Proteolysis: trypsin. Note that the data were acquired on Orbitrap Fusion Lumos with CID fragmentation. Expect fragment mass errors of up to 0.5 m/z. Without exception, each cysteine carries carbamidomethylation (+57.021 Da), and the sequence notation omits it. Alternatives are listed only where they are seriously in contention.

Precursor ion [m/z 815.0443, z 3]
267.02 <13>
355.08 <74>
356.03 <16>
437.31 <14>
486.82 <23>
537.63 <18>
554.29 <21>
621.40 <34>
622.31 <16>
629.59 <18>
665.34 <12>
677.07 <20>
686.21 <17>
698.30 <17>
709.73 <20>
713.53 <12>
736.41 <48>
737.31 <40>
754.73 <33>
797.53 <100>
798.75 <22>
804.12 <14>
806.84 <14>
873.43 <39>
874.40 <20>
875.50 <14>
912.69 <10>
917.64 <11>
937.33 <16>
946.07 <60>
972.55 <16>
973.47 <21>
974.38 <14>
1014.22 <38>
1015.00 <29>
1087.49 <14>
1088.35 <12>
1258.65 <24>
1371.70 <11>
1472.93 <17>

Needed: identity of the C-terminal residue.
It is arginine (R).

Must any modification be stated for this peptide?
No.

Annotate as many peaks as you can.
y_5 at 621.40 | y_6 at 736.41 | y_7 at 873.43 | y_7^2 at 437.31 | y_8 at 972.55 | y_8^2 at 486.82 | y_9 at 1087.49 | y_11^2 at 629.59 | y_12^2 at 686.21 | y_13^2 at 754.73 | y_18^2 at 1014.22 | y_19^3 at 709.73 | b_4 at 554.29 | b_9^2 at 537.63 | y_7 M+1 at 874.40 | y_9 M+1 at 1088.35

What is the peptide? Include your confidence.
WMVHGTSHHLGLDVHDCSQAR, 99%

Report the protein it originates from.
Xaa-Pro aminopeptidase (H641_07512, U1GC03), residues 409 to 429 (shared; other genes: 1).

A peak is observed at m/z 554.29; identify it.
m/z 554.29: b_4, the first 4 residues (WMVH), charge 1+.